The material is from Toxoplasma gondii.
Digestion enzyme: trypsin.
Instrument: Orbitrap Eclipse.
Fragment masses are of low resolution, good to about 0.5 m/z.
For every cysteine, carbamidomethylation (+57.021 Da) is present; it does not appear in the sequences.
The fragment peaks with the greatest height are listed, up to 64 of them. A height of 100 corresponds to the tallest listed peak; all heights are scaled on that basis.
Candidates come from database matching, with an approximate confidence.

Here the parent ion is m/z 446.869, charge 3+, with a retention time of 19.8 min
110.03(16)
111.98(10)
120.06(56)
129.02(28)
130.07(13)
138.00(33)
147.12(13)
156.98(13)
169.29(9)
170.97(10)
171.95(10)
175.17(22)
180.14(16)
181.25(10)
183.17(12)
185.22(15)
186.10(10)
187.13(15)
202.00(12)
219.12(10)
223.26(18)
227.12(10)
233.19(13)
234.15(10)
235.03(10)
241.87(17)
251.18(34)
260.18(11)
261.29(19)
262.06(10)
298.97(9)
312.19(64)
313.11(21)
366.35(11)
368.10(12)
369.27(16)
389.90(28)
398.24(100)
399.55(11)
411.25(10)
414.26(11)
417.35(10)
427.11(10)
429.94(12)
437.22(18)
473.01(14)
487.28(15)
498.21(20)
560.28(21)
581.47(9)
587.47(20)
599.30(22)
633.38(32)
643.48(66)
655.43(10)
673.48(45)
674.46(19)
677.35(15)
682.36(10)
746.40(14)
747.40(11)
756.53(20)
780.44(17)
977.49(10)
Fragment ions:
| m/z | ion |
|---|---|
| 110.03 | imm(H) |
| 120.06 | imm(F) |
| 175.17 | y1 |
| 233.19 | a2 |
| 312.19 | y2 |
| 427.11 | y3 |
| 498.21 | y4 |
| 599.30 | y5 |
| 746.40 | y6 |
| 977.49 | y8 |
Candidate: IM[Oxidation]TCAFTADHR
Confidence in the match: very high
Chemical formula: C55H87N17O18S2 | Cleavages seen: 7 of 10 | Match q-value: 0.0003 | From protein: Dihydrolipoamide acetyltransferase component of pyruvate dehydrogenase complex (TGME49_319920, A0A125YJJ9) | Residues: 630-640 | Measured neutral mass: 1337.585 Da | Residues the ladder does not order: I1-T3, C4-A5